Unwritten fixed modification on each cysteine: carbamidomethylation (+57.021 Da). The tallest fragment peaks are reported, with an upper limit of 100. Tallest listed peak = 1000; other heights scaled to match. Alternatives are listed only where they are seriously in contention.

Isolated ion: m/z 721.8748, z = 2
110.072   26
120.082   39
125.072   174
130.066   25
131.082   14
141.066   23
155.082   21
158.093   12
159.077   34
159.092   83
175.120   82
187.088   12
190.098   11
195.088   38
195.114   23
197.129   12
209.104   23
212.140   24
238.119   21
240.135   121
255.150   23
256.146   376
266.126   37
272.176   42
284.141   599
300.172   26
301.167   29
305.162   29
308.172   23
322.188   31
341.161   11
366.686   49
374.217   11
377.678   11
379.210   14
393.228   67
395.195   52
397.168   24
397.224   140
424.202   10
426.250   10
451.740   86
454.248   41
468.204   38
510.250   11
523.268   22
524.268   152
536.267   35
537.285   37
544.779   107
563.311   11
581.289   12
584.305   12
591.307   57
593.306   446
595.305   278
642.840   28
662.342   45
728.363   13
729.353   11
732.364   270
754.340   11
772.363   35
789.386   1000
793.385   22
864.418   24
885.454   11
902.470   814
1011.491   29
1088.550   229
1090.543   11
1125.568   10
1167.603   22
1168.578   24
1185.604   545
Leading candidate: GTVPWLGHAMAFR (secure, 99%)
PTMs: none
Elemental formula: C67H99N19O15S
Theoretical neutral mass: 1441.7289 Da
Bond coverage: 11 of 12
Order taken from the database: G1-T2
Annotation: 110.07 [imm H], 120.08 [imm F], 131.08 [a2], 141.07 [b2-18], 158.09 [y1-17], 159.08 [b2], 159.09 [imm W], 175.12 [y1], 195.09 [internal-GH], 197.13 [internal-VP], 209.10 [internal-HA], 240.14 [b3-18], 256.15 [internal-PW-28], 266.13 [internal-GHA], 272.18 [internal-WL-28], 284.14 [internal-PW], 300.17 [internal-WL], 305.16 [y2-17], 308.17 [internal-LGH], 322.19 [y2], 366.69 [y6(2+)], 379.21 [internal-LGHA], 393.23 [y3], 395.20 [y7(2+)], 397.17 [internal-GHAM], 397.22 [internal-PWL], 451.74 [y8(2+)], 454.25 [internal-PWLG], 523.27 [b5-18], 524.27 [y4], 536.27 [y9-17(2+)], 544.78 [y9(2+)], 591.31 [internal-PWLGH], 593.31 [y10(2+)], 595.31 [y5], 642.84 [y11(2+)], 662.34 [internal-PWLGHA], 732.36 [y6], 772.36 [y7-17], 789.39 [y7], 902.47 [y8], 1088.55 [y9], 1168.58 [y10-17], 1185.60 [y10]

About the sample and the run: The sample was prepared from Homo sapiens. Cleavage enzyme: trypsin. Fragmentation technique: HCD.